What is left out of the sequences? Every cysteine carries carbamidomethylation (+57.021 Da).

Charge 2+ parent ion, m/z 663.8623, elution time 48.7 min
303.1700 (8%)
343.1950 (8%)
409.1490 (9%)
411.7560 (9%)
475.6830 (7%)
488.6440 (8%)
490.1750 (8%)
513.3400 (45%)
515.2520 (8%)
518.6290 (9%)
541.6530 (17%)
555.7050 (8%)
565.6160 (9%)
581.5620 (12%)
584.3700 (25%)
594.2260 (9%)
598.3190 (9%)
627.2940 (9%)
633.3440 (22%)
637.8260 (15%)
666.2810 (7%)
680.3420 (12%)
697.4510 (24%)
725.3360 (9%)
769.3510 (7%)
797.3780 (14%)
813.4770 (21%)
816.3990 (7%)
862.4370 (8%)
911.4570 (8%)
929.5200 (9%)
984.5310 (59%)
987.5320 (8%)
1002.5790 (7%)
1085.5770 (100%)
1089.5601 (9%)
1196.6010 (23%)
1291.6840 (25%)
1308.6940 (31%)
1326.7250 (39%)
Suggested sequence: LQTGDDLAPGVLK
Posterior probability: 99%
Other candidates: none found
Elemental formula: C58H99N15O20
Monoisotopic mass: 1325.7191 Da
Intensity explained: 54%
Backbone bonds with an ion: 7 of 12
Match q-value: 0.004
Observed mass: 1325.710 Da
Fragment assignments: [(343.1950, "b3"), (513.3400, "y5"), (515.2520, "b5"), (584.3700, "y6"), (598.3190, "y12-18^2"), (697.4510, "y7"), (725.3360, "b7-18"), (797.3780, "b8-17"), (911.4570, "b9"), (984.5310, "y10"), (1085.5770, "y11"), (1196.6010, "y12-17"), (1326.7250, "prec")]

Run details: Proteins were digested with trypsin. Spectra from timsTOF Pro.